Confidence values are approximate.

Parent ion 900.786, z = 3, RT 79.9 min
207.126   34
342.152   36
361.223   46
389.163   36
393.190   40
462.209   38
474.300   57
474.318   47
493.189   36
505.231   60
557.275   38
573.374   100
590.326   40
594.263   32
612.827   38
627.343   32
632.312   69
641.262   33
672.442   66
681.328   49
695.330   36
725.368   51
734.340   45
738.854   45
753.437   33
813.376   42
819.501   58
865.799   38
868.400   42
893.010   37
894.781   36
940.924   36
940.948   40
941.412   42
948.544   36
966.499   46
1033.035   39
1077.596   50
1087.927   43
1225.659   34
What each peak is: y(3) +VSR (361.223); y(4) +L (474.300); y(5) +V (573.374); y(6) +V (672.442); y(7) +F (819.501); y(8) +E (948.544); y(9) +E (1077.596); y(10) 2+ +F (612.827); b(4) (505.231); b(13) 2+ (695.330); b(14) 2+ +S (738.854); b(17) 2+ +FEE (941.412); y(19)-H2O 2+ (1033.035); b(16)-NH3 2+ (868.400); p-H2O 3+ (894.781)
Plausible peptides: {"IFQ[+0.9840]DLDADKDGAVSFEEFVVLVSR": "80%"}

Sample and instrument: Sample from Bos taurus. Sample details: material: feces; setting: rewilded free-ranging herd, forest and coastal foraging; extract: microbial cell protein, in-gel tryptic digest. Protease for the digest: trypsin. Run on timsTOF Pro.